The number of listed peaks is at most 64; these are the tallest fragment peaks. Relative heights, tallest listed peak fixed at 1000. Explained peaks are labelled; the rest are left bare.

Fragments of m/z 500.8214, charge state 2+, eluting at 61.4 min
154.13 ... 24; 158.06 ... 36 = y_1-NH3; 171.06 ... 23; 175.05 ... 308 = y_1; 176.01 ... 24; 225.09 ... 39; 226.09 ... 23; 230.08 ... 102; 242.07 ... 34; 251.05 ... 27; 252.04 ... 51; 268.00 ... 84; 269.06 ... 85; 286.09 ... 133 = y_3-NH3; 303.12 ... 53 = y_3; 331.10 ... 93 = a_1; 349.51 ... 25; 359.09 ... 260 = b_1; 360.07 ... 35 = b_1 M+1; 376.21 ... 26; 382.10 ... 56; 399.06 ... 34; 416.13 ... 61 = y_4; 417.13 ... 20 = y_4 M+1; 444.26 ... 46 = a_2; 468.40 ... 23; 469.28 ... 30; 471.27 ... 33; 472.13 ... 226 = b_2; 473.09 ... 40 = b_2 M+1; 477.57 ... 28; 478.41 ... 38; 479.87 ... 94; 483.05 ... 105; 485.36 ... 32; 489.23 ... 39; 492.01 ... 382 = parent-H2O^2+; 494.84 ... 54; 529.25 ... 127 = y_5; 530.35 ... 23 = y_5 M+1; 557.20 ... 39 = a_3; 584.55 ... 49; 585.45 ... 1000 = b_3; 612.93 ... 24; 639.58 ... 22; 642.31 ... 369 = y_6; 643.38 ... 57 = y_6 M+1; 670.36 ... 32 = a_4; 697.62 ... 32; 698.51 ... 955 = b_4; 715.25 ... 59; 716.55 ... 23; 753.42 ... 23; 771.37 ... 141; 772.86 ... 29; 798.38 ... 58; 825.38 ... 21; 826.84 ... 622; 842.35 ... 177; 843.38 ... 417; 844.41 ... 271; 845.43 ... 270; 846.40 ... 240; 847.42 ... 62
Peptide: [TMT6plex]-ELLIAGR (good)
Elemental formula: C42[13C]4H82N11[15N]O12
Calculated mass: 999.6280 Da
Matched intensity: 54%
Measured neutral mass: 999.628 Da
Residues the ladder does not order: A5-G6

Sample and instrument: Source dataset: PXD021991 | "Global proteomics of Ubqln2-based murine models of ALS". Species listed for the study: Homo sapiens and Mus musculus. Sample details: material: hippocampus; tmt channels: Ubqln2 knockout and wild type littermates mixed; method: TMT10-plex SPS-MS3, Orbitrap Fusion; fraction: 8. Proteolysis was carried out with trypsin. The fragments were produced by CID. MS2 resolution: low (0.5 m/z tolerance).